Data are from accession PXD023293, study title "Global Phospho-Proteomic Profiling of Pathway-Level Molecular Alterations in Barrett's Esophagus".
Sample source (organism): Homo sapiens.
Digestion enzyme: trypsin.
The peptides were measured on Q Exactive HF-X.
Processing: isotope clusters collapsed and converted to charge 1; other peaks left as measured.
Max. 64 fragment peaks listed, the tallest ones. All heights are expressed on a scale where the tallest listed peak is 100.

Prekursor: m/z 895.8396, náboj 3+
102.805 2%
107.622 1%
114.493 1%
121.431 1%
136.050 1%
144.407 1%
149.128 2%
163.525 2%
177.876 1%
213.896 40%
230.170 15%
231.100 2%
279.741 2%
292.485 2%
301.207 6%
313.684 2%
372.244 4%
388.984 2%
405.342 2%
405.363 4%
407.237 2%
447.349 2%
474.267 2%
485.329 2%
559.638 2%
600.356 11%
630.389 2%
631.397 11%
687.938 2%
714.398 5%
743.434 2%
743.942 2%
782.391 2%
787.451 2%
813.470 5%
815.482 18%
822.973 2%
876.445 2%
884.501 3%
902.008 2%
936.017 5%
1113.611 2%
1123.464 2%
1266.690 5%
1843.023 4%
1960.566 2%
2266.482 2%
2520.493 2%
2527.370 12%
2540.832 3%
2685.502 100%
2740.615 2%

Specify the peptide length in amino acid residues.
It contains 22 residues.

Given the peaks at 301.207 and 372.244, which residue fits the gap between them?
Taking the difference yields 71.037, in agreement with alanine (A), residue mass 71.037.

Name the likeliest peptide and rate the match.
* (tmt)-AALDGGVASAASPESK(tmt)PSPGTK(tmt) (secure, 99%)

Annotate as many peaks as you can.
precursor 2685.502
y6 815.482
tag ion 230.170
b4 600.356
y4 631.397
b1 301.207
b16^2 936.017
b7 813.470
b6 714.398
b2 372.244
b8 884.501
y10^2 iso1 743.942
b11 1113.611
b3 485.329
y8^2 630.389
y10^2 743.434

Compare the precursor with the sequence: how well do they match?
A theoretical m/z of 895.8391 puts the error at +0.6 ppm.